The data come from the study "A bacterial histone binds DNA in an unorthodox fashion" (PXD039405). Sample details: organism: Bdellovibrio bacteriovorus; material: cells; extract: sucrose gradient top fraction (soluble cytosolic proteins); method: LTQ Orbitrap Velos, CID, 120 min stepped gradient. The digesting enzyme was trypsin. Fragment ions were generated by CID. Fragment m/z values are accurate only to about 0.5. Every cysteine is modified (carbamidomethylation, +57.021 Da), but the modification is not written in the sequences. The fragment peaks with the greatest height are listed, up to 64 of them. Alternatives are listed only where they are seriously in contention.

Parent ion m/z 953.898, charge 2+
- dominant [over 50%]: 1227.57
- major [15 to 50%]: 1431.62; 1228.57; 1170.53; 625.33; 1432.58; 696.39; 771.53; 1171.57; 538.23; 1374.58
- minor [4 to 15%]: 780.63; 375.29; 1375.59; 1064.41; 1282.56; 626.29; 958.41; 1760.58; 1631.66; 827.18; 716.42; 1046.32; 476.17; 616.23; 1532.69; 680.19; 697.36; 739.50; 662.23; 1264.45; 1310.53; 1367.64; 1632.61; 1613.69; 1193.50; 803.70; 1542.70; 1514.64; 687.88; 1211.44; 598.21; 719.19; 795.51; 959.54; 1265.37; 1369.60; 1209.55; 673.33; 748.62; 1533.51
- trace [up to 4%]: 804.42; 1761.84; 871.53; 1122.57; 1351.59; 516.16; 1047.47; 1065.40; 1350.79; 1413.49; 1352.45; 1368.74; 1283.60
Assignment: MSEQGM(ox)GPDDFASYVEK
Posterior probability: 0.99
Chemical formula: C80H119N19O31S2 | Calculated mass: 1905.7761 Da | Intensity explained: 87% | Backbone bonds with an ion: 13 of 16 | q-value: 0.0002 | Organism: Bdellovibrio bacteriovorus | Stretches of unproven order: M1-E3, P8-D9
Labelled peaks: y3 (375.29); y4 (538.23); y5 (625.33); y6 (696.39); y8 (958.41); y10 (1170.53); y11 (1227.57); y12 (1374.58); y12++ (687.88); y13 (1431.62); y13++ (716.42); y14++ (780.63); b4 (476.17); b6 (680.19); b10 (1064.41); b11 (1211.44); b12 (1282.56); b13 (1369.60); b14 (1532.69); b15 (1631.66); b16 (1760.58); y11-H2O (1209.55); y14-NH3 (1542.70); y14-H2O++ (771.53); b5-NH3 (516.16); b6-H2O (662.23); b7-H2O (719.19); b10-H2O (1046.32); b11-H2O (1193.50); b12-H2O (1264.45); b13-H2O (1351.59); b14-H2O (1514.64); b15-H2O (1613.69); y5 M+1 (626.29); y6 M+1 (697.36); y8 M+1 (959.54); b10 M+1 (1065.40); y10 M+1 (1171.57); y11 M+1 (1228.57); b12 M+1 (1283.60); y12 M+1 (1375.59); y13 M+1 (1432.58); b14 M+1 (1533.51); b15 M+1 (1632.61)